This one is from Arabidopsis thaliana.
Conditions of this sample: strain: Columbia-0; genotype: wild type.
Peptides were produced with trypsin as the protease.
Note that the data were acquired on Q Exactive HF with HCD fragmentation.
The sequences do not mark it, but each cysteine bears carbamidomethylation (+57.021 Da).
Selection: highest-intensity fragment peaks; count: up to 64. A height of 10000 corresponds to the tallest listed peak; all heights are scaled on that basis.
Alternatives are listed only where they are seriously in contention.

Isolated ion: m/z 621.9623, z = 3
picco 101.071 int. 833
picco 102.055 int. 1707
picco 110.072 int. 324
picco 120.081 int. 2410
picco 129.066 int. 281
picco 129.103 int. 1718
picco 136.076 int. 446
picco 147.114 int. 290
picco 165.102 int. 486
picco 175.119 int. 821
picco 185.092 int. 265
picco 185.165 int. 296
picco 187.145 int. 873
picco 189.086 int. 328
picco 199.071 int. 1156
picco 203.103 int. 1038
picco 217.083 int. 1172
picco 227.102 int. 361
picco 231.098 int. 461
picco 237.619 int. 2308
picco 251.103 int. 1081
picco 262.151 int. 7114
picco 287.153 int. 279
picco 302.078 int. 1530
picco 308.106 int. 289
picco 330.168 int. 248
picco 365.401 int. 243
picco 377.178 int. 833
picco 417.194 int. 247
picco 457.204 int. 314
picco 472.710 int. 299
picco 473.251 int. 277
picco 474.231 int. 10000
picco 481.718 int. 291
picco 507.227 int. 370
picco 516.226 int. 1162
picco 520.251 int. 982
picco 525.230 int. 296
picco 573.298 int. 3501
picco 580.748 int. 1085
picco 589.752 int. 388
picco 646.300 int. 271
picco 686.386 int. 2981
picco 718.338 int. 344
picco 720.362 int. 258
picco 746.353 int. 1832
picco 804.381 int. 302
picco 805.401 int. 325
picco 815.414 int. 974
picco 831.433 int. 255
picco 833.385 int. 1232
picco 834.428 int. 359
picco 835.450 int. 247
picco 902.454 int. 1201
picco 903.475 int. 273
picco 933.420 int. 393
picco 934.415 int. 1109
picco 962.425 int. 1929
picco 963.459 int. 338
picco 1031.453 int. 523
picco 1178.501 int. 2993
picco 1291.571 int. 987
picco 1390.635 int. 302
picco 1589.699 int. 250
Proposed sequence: FRESPESESELVPDSR, confident
Modifications: none
Cleavages seen: 11 of 15
Order taken from the database: F1-S4, P5-E6
Assigned peaks:
474.23 → y4
262.15 → y2
573.30 → y5
1178.50 → b10
686.39 → y6
120.08 → imm. F
237.62 → y4 2+
962.43 → b8
746.35 → b6
102.06 → imm. E
833.39 → b7
902.45 → y8
217.08 → internal ES
516.23 → b9-H2O 2+
199.07 → internal ES-H2O
580.75 → b10-H2O 2+
1291.57 → b11
520.25 → b4
815.41 → y7
377.18 → y3
175.12 → y1
1031.45 → b9-H2O
589.75 → b10 2+
227.10 → internal PE
189.09 → internal ES-CO
457.20 → y4-NH3
1390.64 → b12
472.71 → b8-H2O 2+
525.23 → b9 2+
481.72 → b8 2+
287.15 → y5 2+
646.30 → b11 2+
185.09 → internal SP
330.17 → internal SEL
417.19 → b7 2+